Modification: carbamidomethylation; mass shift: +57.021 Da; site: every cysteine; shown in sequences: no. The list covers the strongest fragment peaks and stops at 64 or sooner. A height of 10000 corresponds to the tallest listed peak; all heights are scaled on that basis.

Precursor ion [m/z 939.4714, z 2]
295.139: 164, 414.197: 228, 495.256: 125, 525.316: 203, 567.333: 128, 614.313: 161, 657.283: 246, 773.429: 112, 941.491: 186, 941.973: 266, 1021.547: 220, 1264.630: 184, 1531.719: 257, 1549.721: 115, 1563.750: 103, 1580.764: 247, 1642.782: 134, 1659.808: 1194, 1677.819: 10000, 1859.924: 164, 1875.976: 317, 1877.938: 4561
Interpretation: TVPSQTGGETFTFQIHK
Match probability: 0.90
Modified residues: none | Formula: C84H128N22O27 | Monoisotopic mass: 1876.9319 Da | Precursor error: -2.0 ppm | Backbone bonds with an ion: 6 of 16 | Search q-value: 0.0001 | Protein's organism: Mus musculus | Measured neutral mass: 1876.928 Da
Assignments: 525.316 [y4], 773.429 [y6], 1021.547 [y8], 1264.630 [y11], 1580.764 [y14], 1677.819 [y15], 614.313 [b6], 1563.750 [y14-NH3], 1659.808 [y15-H2O], 495.256 [b5-H2O], 1877.938 [p], 414.197 [int. PSQT]

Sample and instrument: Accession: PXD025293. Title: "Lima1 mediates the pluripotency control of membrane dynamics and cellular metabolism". Origin (species): Mus musculus. The sample: treatment: proximity-dependent biotinylation of Lima1 interactors; extract: anti-biotin antibody enrichment of biotinylated peptides. The peptides come from proteins digested with trypsin. The measurements were made on timsTOF Pro. The peak lists were processed by MaxQuant, which moves fragments of known charge to their 1+ m/z.